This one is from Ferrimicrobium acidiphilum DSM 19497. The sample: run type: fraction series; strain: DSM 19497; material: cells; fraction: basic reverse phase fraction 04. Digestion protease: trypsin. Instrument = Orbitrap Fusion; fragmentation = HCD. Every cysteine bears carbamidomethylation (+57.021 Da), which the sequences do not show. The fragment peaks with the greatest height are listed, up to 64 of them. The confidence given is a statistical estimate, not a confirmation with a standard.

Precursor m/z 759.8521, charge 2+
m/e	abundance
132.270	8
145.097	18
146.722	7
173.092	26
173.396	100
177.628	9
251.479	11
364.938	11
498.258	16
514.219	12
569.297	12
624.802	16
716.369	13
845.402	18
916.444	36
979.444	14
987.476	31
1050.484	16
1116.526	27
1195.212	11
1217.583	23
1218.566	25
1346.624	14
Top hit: TAETEAAEFASTYK - very strong
Modifications: none
Calculated monoisotopic mass: 1517.6886 Da
Source protein: Protein translocase subunit SecA (secA, A0A0D8FVV7)
Protein's organism: Ferrimicrobium acidiphilum
Precursor neutral mass: 1517.690 Da
Order taken from the database: T1-A2, S11-K14
Assigned peaks: [(498.258, "y_4"), (569.297, "y_5"), (716.369, "y_6"), (845.402, "y_7"), (916.444, "y_8"), (987.476, "y_9"), (1116.526, "y_10"), (1217.583, "y_11"), (1346.624, "y_12"), (173.092, "b_2"), (514.219, "b_5-H2O"), (145.097, "a_2")]